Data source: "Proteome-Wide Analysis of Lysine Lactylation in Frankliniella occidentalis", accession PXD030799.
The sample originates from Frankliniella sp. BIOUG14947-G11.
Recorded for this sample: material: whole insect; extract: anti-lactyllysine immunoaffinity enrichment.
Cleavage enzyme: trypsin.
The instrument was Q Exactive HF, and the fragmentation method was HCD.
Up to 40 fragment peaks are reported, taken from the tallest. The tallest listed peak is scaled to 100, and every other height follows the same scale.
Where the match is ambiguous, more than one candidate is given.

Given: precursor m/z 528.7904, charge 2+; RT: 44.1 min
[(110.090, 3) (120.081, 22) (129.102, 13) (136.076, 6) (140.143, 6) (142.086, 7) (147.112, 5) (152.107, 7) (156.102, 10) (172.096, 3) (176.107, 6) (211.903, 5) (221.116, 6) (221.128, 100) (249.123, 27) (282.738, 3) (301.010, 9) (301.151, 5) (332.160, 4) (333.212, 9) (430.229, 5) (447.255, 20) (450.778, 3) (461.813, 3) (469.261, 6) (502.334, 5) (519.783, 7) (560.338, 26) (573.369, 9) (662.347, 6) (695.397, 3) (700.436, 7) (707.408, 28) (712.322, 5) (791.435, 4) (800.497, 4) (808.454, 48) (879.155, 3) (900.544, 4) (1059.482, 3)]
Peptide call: TFTFLNK(+58.01)K (moderate)
Observed mass: 1055.566 Da
Peak assignments: 120.08 [F immonium]; 129.10 [y(1)-H2O+]; 147.11 [y(1)+]; 221.13 [a(2)+]; 249.12 [b(2)+]; 301.15 [internal NK(+58.01)]; 332.16 [b(3)-H2O+]; 333.21 [y(2)+]; 430.23 [y(3)-NH3+]; 447.26 [y(3)+]; 469.26 [y(7)-H2O++]; 519.78 [prec-H2O++]; 560.34 [y(4)+]; 707.41 [y(5)+]; 791.44 [y(6)-NH3+]; 808.45 [y(6)+]